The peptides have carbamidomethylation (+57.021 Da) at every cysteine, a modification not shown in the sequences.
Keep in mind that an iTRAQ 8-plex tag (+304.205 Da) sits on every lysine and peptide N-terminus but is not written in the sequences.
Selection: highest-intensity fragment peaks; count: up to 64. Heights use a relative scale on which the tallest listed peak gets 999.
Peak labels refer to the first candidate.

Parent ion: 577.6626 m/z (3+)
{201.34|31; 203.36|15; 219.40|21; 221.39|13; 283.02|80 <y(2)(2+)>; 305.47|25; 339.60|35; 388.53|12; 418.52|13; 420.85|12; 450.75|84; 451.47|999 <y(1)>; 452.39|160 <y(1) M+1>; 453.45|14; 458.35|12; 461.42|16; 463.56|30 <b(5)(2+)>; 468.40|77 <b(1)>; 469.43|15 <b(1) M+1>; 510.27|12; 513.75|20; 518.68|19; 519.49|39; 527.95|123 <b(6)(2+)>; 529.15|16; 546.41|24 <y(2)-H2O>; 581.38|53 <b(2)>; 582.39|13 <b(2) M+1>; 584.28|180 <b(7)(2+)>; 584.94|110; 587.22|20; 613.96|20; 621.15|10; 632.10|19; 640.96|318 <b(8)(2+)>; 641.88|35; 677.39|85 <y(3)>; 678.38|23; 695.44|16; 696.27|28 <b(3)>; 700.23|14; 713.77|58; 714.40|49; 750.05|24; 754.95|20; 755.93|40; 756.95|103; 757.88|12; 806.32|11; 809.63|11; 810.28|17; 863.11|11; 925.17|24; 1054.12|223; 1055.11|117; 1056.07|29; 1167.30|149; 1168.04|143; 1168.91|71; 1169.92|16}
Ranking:
  YLDNDELLK (confidence 99%)
Modified residues: only the fixed ones
Elemental formula: C64[13C]14H127N17[15N]2O24
Precursor error: -3.0 ppm
Source protein: RING-type E3 ubiquitin transferase (Zfp598, D3ZR64)
Residues: 193-201
Observed mass: 1729.966 Da
Order taken from the database: N4-D5

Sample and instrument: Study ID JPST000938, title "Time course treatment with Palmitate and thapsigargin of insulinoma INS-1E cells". Sample organism: Rattus rattus. Proteins were digested with trypsin. The mass spectrometer used was LTQ Orbitrap Velos, with CID as the fragmentation method. MS2 resolution: low (0.5 m/z tolerance).